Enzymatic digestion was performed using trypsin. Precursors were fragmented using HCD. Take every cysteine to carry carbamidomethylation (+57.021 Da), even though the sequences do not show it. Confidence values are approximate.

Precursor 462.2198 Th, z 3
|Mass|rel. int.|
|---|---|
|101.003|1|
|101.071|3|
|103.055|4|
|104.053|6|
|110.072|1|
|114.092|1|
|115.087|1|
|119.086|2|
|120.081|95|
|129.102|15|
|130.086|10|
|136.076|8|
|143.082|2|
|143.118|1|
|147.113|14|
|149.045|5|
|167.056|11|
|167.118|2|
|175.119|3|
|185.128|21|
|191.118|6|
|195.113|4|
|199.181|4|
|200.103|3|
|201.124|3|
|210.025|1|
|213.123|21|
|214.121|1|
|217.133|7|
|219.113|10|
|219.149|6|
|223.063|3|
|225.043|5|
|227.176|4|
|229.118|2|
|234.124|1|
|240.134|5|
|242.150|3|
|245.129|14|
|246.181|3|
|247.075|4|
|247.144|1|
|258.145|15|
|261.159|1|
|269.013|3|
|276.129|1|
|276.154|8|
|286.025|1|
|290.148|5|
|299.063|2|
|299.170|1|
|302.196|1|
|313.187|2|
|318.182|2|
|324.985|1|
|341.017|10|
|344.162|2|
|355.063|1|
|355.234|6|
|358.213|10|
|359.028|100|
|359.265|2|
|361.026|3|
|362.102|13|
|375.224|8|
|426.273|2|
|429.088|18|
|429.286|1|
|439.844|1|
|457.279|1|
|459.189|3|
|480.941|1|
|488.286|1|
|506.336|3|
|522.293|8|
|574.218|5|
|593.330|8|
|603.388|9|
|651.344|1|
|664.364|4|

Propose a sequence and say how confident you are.
[+42.0106]-AVMDDFAAFVEK
Est. probability: 0.99
Next best: nothing close

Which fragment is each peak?
imm. F	120.081
a2	185.128
b2	213.123
y1-H2O	129.102
y2-H2O	258.145
y1	147.113
int(MDD)	362.102
y1-NH3	130.086
y2	276.154
y3	375.224
y4	522.293
y5	593.330
imm. M	104.053
int(FAA)	290.148
b5	574.218
y6	664.364
b2-H2O	195.113
b4	459.189
int(AFV)	318.182
b3	344.162

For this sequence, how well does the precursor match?
From the calculated m/z, 462.2200, an error of -0.3 ppm follows.

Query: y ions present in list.
y1, y2, y3, y4, y5 and y6.

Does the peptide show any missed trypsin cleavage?
There are none.